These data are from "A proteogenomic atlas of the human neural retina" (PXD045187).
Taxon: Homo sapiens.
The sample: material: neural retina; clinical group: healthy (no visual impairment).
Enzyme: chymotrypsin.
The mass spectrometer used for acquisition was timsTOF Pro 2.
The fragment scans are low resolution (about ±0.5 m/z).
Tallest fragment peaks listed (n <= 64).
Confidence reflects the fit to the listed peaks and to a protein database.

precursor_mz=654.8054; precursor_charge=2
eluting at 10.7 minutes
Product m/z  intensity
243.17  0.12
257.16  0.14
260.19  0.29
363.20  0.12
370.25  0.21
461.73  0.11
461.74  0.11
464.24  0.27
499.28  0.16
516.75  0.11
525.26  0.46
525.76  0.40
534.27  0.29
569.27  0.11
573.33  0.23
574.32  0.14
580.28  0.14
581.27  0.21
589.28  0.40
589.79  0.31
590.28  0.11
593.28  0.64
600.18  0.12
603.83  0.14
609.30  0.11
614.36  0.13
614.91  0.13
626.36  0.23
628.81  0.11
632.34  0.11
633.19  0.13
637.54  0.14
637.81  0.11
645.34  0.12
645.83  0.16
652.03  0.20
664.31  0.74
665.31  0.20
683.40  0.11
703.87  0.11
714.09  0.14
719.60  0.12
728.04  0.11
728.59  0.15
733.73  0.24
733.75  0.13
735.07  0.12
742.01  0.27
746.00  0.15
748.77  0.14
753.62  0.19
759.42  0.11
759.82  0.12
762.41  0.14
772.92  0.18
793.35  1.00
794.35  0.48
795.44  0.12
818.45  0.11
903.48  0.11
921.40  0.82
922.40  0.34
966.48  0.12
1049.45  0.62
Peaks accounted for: 793.35 -> b7, 921.40 -> b8, 664.31 -> b6, 593.28 -> b5, 1049.45 -> b9, 794.35 -> b7 iso1, 525.26 -> b9++, 589.28 -> b10++, 922.40 -> b8 iso1, 260.19 -> y2, 464.24 -> b4, 370.25 -> y3-H2O, 665.31 -> b6 iso1, 499.28 -> y4-NH3, 645.83 -> precursor-H2O++, 243.17 -> y2-NH3, 363.20 -> b3, 645.34 -> y5, 903.48 -> b8-H2O
Sequence: KSM[Oxidation]TEAEQQQL
Assignment confidence: 99%
Modifications: oxidation on M3
Chemical formula: C52H89N15O22S
Precursor mass error: -5.0 ppm
Cleavages seen: 8 of 10
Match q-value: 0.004
Taxon: Homo sapiens
Precursor neutral mass: 1307.596 Da